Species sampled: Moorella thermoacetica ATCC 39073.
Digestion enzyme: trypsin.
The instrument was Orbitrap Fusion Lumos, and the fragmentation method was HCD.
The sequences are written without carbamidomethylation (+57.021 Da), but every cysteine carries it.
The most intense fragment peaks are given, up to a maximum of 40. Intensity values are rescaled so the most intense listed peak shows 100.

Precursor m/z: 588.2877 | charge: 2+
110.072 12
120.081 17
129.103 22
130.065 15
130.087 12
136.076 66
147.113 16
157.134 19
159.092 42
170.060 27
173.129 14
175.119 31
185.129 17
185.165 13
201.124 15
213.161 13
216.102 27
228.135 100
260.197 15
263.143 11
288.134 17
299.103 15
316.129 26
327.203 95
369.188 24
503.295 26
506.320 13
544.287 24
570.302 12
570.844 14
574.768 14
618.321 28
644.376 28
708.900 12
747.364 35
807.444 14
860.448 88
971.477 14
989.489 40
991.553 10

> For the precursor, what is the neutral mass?
The calculation (m/z − 1.00728) × 2 returns 1174.561 Da.

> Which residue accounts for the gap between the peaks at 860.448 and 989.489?
The step is 129.041; glutamate (E) has residue mass 129.043 and matches it.

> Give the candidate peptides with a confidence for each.
WELEDQSLR (0.99)

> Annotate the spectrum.
159.09 W immonium, 175.12 y1, 288.13 a2, 316.13 b2, 503.30 y4, 618.32 y5, 747.36 y6, 860.45 y7, 971.48 y8-H2O, 989.49 y8

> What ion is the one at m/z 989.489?
m/z 989.489 represents y8, namely the last 8 residues (ELEDQSLR), charge 1+.

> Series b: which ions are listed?
b2.

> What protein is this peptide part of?
GTP diphosphokinase (Moth_1680, Q2RHV7), residues 179 to 187; the same sequence is also encoded elsewhere (other genes: 1).

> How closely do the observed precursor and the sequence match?
theoretical_mz=588.2882; error=-0.9 ppm.